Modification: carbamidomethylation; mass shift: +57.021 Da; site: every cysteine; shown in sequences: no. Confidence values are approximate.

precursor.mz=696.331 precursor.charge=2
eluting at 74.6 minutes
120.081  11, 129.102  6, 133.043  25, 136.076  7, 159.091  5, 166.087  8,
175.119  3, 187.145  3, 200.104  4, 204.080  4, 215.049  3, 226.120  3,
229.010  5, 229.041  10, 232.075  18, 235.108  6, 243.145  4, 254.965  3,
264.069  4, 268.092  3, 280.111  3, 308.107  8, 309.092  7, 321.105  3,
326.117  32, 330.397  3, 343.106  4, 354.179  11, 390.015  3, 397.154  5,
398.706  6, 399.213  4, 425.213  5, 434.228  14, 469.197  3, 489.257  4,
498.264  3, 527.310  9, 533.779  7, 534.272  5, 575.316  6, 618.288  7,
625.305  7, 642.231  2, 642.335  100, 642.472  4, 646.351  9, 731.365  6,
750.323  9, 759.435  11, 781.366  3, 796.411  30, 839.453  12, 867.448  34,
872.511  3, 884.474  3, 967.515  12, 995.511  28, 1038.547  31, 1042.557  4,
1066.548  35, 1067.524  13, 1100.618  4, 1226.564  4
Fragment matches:
166.087 → y1 +F
326.117 → y2 +C
397.154 → y3 +A
750.323 → y7
527.310 → b4
642.335 → b5 +D
796.411 → b7 +PG
398.706 → b7++
867.448 → b8 +A
434.228 → b8++
995.511 → b9 +Q
498.264 → b9++
1066.548 → b10 +A
533.779 → b10++
1226.564 → b11 +C
308.107 → y2-H2O
625.305 → b5-NH3
489.257 → b9-H2O++
839.453 → a8
967.515 → a9
1038.547 → a10
200.104 → internal AQ
204.080 → internal AC-CO
226.120 → internal PGA
232.075 → internal AC
354.179 → internal PGAQ
425.213 → internal PGAQA
120.081 → immonium F
133.043 → immonium C(cam)
159.091 → immonium W
Proposed peptide: RLWADPGAQACF
How sure: 99%
Theoretical neutral mass: 1390.6452 Da
Share of listed intensity explained: 74%
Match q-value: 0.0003
Specificity: one end was not made by the enzyme
Stretches of unproven order: R1-A4, P6-G7

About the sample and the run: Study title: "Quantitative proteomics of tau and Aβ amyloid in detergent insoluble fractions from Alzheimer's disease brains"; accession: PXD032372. organism=Homo sapiens. Experimental condition: material: frontal cortex; clinical group: Alzheimer's disease. Proteolysis was carried out with trypsin. Acquired on Orbitrap Eclipse with HCD.